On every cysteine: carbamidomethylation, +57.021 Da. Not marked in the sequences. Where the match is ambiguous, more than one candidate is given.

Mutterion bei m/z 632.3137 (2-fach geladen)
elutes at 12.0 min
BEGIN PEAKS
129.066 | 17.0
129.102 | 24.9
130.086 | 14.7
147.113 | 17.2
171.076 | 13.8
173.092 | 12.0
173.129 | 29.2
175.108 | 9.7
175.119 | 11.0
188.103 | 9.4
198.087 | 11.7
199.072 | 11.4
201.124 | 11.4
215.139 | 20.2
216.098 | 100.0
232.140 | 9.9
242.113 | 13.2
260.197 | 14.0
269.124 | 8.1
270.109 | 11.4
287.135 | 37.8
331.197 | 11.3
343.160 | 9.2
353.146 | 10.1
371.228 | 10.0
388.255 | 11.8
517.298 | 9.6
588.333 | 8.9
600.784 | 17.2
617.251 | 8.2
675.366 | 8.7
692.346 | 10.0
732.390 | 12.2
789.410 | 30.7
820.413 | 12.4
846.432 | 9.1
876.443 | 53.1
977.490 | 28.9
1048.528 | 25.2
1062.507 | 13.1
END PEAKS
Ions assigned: y1 (147.113), y2 (260.197), y3 (388.255), y4 (517.298), y5 (588.333), y6 (675.366), y7 (732.390), y8 (789.410), y9 (876.443), y10 (977.490), y11 (1048.528), b2 (216.098), b3 (287.135), y1-H2O (129.102), y1-NH3 (130.086), y3-NH3 (371.228), b2-H2O (198.087), b2-NH3 (199.072), b3-H2O (269.124), b3-NH3 (270.109), a2 (188.103), AT internal (173.092)
Proposed peptide: TNATSGGSAEQIK
P(correct): 99%
Modified residues: none
Error: +2.0 ppm
Explained intensity: 67%
Bonds covered: 11 of 12

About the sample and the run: Derived from Homo sapiens. Recorded for this sample: clinical group: histologically normal; time: adult; material: monocytes; extract: basic reversed-phase peptide fractionation; method: basic reversed-phase fractionation, LTQ Orbitrap Elite; fraction: 05. The fragments were produced by HCD.